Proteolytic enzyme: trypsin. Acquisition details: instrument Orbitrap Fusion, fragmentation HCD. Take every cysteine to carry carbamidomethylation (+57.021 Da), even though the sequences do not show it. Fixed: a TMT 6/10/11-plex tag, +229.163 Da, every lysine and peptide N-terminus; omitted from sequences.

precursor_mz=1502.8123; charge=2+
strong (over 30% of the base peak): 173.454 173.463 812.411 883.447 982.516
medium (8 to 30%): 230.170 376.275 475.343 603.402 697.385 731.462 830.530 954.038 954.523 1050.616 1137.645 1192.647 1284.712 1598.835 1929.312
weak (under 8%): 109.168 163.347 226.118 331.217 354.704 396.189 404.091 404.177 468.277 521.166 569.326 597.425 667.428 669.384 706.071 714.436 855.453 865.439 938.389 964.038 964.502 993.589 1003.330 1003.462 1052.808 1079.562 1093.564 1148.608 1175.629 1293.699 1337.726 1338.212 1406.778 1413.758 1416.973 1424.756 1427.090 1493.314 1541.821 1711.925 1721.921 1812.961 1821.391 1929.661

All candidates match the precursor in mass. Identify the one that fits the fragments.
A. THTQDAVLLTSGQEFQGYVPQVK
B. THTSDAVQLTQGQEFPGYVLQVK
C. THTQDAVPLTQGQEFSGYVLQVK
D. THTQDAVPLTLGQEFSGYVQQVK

D (THTQDAVPLTLGQEFSGYVQQVK). Tally of matched b and y ions: 11 for A, 8 for B, 16 for C and 25 for D.

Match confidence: very strong
Identified fragments: 376.275 [y1]; 475.343 [y2]; 603.402 [y3]; 731.462 [y4]; 830.530 [y5]; 993.589 [y6]; 1050.616 [y7]; 1137.645 [y8]; 1284.712 [y9]; 1413.758 [y10]; 1541.821 [y11]; 1598.835 [y12]; 1711.925 [y13]; 1812.961 [y14]; 331.217 [b1]; 468.277 [b2]; 569.326 [b3]; 697.385 [b4]; 812.411 [b5]; 883.447 [b6]; 982.516 [b7]; 1079.562 [b8]; 1192.647 [b9]; 1293.699 [b10]; 1406.778 [b11]; 714.436 [y4-NH3]; 954.523 [y15-H2O²⁺]; 865.439 [b6-H2O]; 964.502 [b7-H2O]; 1175.629 [b9-NH3]; 669.384 [a4]; 855.453 [a6]; 230.170 [intact tag]